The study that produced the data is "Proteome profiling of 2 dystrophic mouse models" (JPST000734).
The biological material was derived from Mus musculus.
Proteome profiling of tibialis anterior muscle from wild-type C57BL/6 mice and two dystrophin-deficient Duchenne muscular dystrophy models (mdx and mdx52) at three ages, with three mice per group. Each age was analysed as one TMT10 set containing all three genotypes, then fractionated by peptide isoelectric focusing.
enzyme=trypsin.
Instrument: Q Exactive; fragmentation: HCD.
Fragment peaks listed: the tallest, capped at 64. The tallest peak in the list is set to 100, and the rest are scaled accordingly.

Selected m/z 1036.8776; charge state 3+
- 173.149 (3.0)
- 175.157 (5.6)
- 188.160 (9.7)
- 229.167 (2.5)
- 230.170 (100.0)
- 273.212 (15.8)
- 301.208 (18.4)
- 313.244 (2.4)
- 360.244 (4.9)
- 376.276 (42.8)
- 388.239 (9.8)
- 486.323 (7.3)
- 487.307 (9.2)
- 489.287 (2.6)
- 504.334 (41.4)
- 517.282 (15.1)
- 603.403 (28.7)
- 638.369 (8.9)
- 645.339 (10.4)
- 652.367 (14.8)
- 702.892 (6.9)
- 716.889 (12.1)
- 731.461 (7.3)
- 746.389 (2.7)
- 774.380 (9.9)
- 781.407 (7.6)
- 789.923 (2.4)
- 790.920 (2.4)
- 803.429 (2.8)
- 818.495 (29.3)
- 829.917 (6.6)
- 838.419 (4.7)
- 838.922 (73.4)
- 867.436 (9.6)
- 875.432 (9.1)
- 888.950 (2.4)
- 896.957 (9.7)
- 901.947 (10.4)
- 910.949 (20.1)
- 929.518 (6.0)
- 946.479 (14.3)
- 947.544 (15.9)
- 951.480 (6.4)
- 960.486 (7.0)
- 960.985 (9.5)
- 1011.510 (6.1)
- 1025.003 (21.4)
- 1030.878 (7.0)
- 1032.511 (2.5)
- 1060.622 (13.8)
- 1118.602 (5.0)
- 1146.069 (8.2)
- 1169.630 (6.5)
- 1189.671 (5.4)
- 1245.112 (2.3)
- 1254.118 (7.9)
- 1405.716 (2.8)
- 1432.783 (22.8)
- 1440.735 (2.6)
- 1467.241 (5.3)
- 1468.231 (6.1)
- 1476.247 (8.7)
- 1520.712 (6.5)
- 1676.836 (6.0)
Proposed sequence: [TMT6plex]-ASEQETAK[TMT6plex]EEDGSVELESQVQK[TMT6plex]
Certainty: 0.99
Other contenders: -
Modifications: a TMT 6/10/11-plex tag on the N-terminus, a TMT 6/10/11-plex tag on K8 and a TMT 6/10/11-plex tag on K22
Monoisotopic mass: 3107.6079 Da
Precursor mass error: +1.0 ppm
Intensity explained: 80%
Peak labels: whole tag 230.170; a1 273.212; b1 301.208; a2 360.244; y1 376.276; b2 388.239; y2-H2O 486.323; y2-NH3 487.307; a3 489.287; y2 504.334; b3 517.282; y3 603.403; b4 645.339; b8++ 652.367; b9++ 716.889; y4 731.461; a5 746.389; b5 774.380; b10++ 781.407; y5 818.495; b11-H2O++ 829.917; b11++ 838.922; b12++ 867.436; b6 875.432; b13-H2O++ 901.947; b13++ 910.949; y6-H2O 929.518; y6 947.544; b14-H2O++ 951.480; b14++ 960.486; b14++ isotope 960.985; b15++ 1025.003; precursor-H2O+++ 1030.878; y7 1060.622; b17++ 1146.069; y8 1189.671; b19-NH3++ 1245.112; b11 1676.836